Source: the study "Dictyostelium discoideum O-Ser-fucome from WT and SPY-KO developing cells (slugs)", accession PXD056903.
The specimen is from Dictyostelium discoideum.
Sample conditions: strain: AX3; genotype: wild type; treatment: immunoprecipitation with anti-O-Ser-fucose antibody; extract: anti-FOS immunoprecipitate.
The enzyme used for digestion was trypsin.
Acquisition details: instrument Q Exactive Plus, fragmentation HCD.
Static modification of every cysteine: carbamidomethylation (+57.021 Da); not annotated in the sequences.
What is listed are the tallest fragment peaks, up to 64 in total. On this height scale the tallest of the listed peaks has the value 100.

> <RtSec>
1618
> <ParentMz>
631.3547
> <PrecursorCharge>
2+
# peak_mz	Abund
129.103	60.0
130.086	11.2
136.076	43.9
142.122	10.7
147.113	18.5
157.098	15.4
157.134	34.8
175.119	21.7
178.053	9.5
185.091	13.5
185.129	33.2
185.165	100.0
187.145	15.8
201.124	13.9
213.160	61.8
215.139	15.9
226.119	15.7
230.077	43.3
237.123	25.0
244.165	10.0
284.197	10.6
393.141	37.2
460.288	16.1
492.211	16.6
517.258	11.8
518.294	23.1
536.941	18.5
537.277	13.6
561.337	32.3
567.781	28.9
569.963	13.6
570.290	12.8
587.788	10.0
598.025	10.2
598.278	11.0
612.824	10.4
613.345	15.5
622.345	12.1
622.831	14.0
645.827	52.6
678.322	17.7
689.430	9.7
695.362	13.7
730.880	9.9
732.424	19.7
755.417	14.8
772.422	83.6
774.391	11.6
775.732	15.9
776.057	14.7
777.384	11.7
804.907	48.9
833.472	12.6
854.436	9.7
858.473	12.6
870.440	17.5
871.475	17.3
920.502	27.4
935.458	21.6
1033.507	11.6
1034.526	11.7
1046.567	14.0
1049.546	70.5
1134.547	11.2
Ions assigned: 147.11: y1 +K; 518.29: y5; 732.42: y7 +TL; 833.47: y8 +T; 920.50: y9 +S; 1049.55: y10 +E; 213.16: b2 +IV; 129.10: y1-H2O; 130.09: y1-NH3; 185.17: a2; 622.35: precursor-H2O(2+)
Peptide matches:
1) IVESTTLSNGLK - 99%
PTMs: none | Chemical formula: C54H96N14O20 | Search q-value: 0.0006 | Stretches of unproven order: I1-V2, T6-L7, S8-L11